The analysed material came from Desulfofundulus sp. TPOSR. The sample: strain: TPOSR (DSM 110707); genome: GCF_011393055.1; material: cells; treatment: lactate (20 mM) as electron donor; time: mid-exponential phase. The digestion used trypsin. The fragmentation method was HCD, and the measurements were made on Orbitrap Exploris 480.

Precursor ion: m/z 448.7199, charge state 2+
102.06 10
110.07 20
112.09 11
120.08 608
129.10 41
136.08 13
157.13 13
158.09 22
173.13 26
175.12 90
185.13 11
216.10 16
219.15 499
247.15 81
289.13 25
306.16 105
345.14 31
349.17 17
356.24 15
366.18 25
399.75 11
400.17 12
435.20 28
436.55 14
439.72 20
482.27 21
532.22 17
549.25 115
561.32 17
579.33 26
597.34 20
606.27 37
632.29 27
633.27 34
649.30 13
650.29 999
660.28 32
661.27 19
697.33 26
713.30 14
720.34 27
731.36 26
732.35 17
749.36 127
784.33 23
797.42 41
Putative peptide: FVTNEMR
ID confidence: secure
Competing matches: none
Modifications: none | Formula: C38H61N11O12S | Share of listed intensity explained: 85% | Bonds covered: 6 of 6 | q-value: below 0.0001 | Protein match: CoA transferase (GFC01_05700, A0A6N7IQ95) | Precursor neutral mass: 895.425 Da | Order not shown by the fragments: none
Peaks accounted for:
E immonium: 102.06
R-NH3 immonium: 112.09
F immonium: 120.08
y1-NH3: 158.09
y1: 175.12
internal TN: 216.10
a2: 219.15
b2: 247.15
y2-NH3: 289.13
y2: 306.16
internal TNE: 345.14
y6-H2O++: 366.18
y3: 435.20
p-H2O++: 439.72
y4-NH3: 532.22
y4: 549.25
y5-H2O: 632.29
y5-NH3: 633.27
y5: 650.29
y6-H2O: 731.36
y6: 749.36